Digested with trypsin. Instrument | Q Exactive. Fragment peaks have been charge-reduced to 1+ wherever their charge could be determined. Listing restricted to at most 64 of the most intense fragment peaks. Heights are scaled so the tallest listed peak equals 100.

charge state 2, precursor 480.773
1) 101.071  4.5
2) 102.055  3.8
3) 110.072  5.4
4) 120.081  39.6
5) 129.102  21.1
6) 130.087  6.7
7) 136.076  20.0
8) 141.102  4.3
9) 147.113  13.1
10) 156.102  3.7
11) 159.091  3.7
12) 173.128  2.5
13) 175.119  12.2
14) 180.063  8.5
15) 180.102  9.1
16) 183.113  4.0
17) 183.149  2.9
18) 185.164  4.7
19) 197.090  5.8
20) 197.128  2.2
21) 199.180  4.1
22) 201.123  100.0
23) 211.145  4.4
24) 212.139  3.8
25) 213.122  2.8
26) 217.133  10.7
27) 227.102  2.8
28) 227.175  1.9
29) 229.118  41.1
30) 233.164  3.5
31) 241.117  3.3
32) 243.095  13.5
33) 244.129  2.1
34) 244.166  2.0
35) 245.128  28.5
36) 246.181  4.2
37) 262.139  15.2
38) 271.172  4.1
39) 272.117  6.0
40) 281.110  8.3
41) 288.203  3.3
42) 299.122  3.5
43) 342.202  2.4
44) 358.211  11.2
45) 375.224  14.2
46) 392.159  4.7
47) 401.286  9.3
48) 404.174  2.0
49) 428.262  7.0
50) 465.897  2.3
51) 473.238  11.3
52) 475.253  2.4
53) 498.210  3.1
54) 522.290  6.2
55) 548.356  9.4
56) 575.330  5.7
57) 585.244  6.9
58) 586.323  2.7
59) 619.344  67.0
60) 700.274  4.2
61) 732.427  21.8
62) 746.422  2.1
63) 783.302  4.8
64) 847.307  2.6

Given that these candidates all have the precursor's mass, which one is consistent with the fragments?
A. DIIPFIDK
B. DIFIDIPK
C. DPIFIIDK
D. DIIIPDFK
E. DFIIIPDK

A - DIIPFIDK.

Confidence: 99%
Fragment ions:
ion	m/z
a2	201.123
y5	619.344
b2	229.118
imm(F)	120.081
internal PF	245.128
y6	732.427
y1-H2O	129.102
y2	262.139
y3	375.224
y1	147.113
internal PFID	473.238
internal IPF	358.211
internal PF-CO	217.133
y1-NH3	130.087
y4	522.290
internal IP	211.145
internal II-CO	199.180
internal IP-CO	183.149
b5	586.323
b3	342.202
y2-H2O	244.129
internal II	227.175